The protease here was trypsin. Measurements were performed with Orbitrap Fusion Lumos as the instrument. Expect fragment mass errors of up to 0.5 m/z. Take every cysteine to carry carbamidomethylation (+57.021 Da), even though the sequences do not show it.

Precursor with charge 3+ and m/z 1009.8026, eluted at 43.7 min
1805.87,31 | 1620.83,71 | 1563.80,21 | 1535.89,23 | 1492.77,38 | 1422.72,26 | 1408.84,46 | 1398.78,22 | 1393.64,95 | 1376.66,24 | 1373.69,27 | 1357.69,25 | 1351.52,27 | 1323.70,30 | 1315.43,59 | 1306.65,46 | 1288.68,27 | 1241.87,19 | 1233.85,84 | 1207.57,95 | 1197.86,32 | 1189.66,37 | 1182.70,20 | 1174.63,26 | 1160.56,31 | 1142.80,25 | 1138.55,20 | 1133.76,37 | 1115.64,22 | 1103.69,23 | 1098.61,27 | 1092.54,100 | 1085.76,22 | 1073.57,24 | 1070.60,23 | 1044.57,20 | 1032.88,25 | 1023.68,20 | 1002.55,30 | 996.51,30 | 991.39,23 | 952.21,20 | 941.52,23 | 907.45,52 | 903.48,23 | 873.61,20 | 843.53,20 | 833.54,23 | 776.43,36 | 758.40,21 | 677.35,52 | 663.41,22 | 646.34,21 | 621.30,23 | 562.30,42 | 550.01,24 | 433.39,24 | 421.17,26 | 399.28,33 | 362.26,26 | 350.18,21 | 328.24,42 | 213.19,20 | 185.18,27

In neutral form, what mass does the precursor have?
Taking the proton mass 1.00728 off the m/z and then multiplying by 3 gives 3026.386 Da.

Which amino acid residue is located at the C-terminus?
K = lysine.

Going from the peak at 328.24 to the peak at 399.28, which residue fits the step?
Observed 71.04, residue mass 71.04, matched to alanine (A).

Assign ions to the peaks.
362.26 is y3; 433.39 is y4; 677.35 is y6; 776.43 is y7; 907.45 is y8; 1092.54 is y10; 1207.57 is y11; 1306.65 is y12; 1393.64 is y13; 1492.77 is y14; 1563.80 is y15; 1620.83 is y16; 1805.87 is y18; 903.48 is y18 2+; 1032.88 is y20 2+; 1133.76 is y22 2+; 1197.86 is y23 2+; 1315.43 is y25 2+; 213.19 is b2; 328.24 is b3; 399.28 is b4; 833.54 is b8; 1535.89 is b15; 758.40 is y7-H2O; 1288.68 is y12-H2O; 1376.66 is y13-NH3; 1023.68 is y20-H2O 2+; 185.18 is a2; 562.30 is y5 or b5; 1233.85 is y24 2+ or b24 2+

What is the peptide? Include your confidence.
{"IVDAYAEAMEEGKGAVSVDGQMVDEATNK": 0.99}

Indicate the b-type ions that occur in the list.
b2, b3, b4, b8 and b15.

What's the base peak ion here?
m/z 1092.54 is assigned as y10, that is, the last 10 residues (GQMVDEATNK), charge 1+.